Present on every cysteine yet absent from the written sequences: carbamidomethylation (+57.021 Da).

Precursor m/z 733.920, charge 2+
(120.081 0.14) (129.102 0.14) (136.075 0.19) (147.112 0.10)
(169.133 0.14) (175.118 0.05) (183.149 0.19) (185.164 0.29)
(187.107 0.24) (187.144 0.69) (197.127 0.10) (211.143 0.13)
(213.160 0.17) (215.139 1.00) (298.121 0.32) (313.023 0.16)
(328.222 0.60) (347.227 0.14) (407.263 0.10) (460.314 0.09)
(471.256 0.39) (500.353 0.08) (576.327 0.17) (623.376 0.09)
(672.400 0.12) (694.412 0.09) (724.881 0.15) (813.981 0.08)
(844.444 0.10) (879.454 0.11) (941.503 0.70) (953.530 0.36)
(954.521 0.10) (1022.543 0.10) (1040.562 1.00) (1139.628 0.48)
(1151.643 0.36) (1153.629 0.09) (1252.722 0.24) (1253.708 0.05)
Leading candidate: TLLVSGTTAYISLK [90%]
Modified residues: none
Chemical formula: C67H115N15O21
Monoisotopic mass: 1465.8392 Da
Explained intensity: 63%
Neutral mass: 1465.825 Da
Ion assignments:
* 147.112 = y1
* 347.227 = y3
* 460.314 = y4
* 623.376 = y5
* 694.412 = y6
* 953.530 = y9
* 1040.562 = y10
* 1139.628 = y11
* 1252.722 = y12
* 215.139 = b2
* 328.222 = b3
* 672.400 = b7
* 129.102 = y1-H2O
* 1022.543 = y10-H2O
* 197.127 = b2-H2O
* 187.144 = a2
* 185.164 = internal-LV-CO
* 187.107 = internal-VS
* 213.160 = internal-LV
* 136.075 = Imm-Y

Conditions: Sample from Homo sapiens. Fragmentation type: HCD.